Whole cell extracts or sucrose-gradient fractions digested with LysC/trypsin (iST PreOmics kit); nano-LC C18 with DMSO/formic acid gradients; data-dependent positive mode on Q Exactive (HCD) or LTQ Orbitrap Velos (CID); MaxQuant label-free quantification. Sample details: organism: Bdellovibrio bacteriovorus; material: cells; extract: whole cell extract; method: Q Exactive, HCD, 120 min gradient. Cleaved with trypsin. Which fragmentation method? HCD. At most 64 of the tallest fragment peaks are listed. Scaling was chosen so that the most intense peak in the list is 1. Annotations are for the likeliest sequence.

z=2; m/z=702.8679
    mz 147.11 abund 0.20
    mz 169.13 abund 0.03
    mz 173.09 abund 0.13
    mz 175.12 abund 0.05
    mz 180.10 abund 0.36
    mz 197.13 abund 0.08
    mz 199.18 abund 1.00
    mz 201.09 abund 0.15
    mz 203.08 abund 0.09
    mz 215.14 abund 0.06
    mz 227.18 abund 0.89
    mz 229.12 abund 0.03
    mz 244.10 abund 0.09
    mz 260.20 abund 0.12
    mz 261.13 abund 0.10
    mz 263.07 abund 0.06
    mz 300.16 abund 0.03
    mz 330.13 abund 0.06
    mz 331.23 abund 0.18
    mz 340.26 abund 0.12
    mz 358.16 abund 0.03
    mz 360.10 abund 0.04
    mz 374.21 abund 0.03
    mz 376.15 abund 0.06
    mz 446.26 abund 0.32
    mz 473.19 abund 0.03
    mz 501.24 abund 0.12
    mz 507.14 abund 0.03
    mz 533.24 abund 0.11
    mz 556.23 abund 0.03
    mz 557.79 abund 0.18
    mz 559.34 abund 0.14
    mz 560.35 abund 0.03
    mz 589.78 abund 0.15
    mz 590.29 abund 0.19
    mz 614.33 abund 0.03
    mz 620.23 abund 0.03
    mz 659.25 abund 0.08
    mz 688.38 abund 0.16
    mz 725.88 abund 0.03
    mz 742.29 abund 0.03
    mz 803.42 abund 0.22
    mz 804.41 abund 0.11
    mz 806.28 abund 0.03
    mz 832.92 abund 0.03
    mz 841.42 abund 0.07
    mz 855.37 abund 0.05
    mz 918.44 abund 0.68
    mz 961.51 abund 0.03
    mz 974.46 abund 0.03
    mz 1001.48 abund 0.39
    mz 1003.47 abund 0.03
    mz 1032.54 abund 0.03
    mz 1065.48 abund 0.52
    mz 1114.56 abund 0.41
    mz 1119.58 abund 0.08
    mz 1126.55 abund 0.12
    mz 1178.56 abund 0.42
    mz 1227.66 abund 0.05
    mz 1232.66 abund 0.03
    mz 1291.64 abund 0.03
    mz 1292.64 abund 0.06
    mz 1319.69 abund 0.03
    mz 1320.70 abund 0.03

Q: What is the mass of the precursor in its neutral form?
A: Computed: 1403.721 Da. Method: (m/z − 1.00728) × 2.

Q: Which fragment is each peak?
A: 147.11: y1, 260.20: y2, 331.23: y3, 446.26: y4, 559.34: y5, 688.38: y6, 803.42: y7, 918.44: y8, 1065.48: y9, 533.24: y9²⁺, 1178.56: y10, 589.78: y10²⁺, 1291.64: y11, 227.18: b2, 340.26: b3, 1001.48: y9-CH4SO, 501.24: y9-CH4SO²⁺, 1114.56: y10-CH4SO, 557.79: y10-CH4SO²⁺, 199.18: a2, 229.12: int ID, 261.13: int LM[Oxidation], 263.07: int M[Oxidation]D, 300.16: int IDA, 358.16: int DEI, 360.10: int DDE, 374.21: int LLM[Oxidation], 376.15: int LM[Oxidation]D, 473.19: int DDEI, 507.14: int M[Oxidation]DDE, 590.29: y10²⁺ isotope

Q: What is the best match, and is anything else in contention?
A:
#1 ILLM[Oxidation]DDEIDALK, 0.99